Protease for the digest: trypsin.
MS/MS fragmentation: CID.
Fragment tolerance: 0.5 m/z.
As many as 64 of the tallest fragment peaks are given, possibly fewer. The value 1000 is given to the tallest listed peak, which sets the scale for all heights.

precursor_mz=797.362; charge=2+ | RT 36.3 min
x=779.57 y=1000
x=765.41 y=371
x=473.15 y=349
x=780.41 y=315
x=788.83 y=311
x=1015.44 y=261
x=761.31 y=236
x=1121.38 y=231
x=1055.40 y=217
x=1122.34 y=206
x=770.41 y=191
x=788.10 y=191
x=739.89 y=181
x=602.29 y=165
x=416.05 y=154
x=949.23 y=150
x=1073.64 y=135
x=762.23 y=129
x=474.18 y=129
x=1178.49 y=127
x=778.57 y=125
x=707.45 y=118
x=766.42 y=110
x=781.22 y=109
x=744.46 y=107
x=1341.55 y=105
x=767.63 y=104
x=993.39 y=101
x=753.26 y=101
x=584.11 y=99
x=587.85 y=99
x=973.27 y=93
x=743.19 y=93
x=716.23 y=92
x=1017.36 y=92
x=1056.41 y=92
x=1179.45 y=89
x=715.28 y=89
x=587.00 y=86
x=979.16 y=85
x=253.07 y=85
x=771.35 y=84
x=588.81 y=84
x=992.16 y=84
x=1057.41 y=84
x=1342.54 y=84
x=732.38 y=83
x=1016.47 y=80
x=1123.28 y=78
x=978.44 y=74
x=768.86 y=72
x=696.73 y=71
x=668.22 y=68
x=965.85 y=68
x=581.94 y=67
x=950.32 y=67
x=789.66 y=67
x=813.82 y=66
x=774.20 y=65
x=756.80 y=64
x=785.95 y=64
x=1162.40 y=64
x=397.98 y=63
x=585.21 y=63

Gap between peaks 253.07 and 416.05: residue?
Between the peaks lies a gap of 162.98, matching tyrosine (Y), for which the residue mass is 163.06.

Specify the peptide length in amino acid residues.
It has 13 residues.

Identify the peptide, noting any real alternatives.
DHYTQSFLEPNDK
Est. probability: 99%
Lower-ranked matches: -

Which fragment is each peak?
473.15: y4, 602.29: y5, 715.28: y6, 949.23: y8, 1178.49: y10, 1341.55: y11, 739.89: y12 2+, 253.07: b2, 416.05: b3, 1121.38: b9, 584.11: y5-H2O, 397.98: b3-H2O, 788.10: precursor-H2O 2+, 474.18: y4 M+1, 950.32: y8 M+1, 1122.34: b9 M+1, 1179.45: y10 M+1, 1342.54: y11 M+1

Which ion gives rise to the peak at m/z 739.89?
The ion observed at m/z 739.89 is y12 2+. It represents the last 12 residues (HYTQSFLEPNDK), charge 2+.

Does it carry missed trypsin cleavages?
Zero.

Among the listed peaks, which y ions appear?
y4, y5, y6, y8, y10, y11 and y12.

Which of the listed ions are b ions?
b2, b3 and b9.